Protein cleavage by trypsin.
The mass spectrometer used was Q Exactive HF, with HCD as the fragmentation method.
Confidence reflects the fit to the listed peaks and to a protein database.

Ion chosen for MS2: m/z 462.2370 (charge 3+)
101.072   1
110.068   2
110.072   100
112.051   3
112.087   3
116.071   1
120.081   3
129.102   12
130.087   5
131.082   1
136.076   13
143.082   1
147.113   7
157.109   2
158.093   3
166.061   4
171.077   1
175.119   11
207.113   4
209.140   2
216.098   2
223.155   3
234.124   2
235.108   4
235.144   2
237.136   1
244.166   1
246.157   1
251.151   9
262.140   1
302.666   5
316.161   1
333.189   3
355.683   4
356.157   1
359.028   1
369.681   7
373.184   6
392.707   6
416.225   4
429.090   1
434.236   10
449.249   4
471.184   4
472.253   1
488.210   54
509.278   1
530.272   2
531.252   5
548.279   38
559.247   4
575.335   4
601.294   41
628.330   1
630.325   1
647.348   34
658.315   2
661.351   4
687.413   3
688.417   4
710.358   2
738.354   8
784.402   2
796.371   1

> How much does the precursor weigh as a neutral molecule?
It comes to 1383.689 Da, via (m/z − 1.00728) × 3.

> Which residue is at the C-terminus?
R (arginine).

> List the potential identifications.
* RTDDLHVNTSAR - confident, 99%

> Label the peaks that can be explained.
110.07 -> imm(H) | 488.21 -> b4 | 601.29 -> b5 | 548.28 -> y5 | 647.35 -> y6 | 175.12 -> y1 | 434.24 -> y4 | 251.15 -> int(LH) | 738.35 -> b6 | 369.68 -> b6++ | 392.71 -> y7++ | 373.18 -> b3 | 531.25 -> y5-NH3 | 449.25 -> y8++ | 416.23 -> y4-H2O | 471.18 -> b4-NH3 | 333.19 -> y3 | 158.09 -> y1-NH3 | 223.16 -> int(LH-CO) | 112.09 -> imm(R-NH3) | 216.10 -> int(NT) | 784.40 -> y7 | 209.14 -> int(HV-CO) | 157.11 -> y1-H2O | 530.27 -> y5-H2O | 710.36 -> a6 | 630.33 -> y6-NH3 | 356.16 -> b3-NH3 | 237.14 -> int(HV) | 246.16 -> y2 | 316.16 -> y3-NH3

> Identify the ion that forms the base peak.
m/z 110.072 is imm(H): the immonium ion of histidine.

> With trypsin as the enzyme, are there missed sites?
Missed cleavages: 1; C-terminal to R1.

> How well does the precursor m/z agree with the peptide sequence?
Expected m/z 462.2358; deviation +2.7 ppm.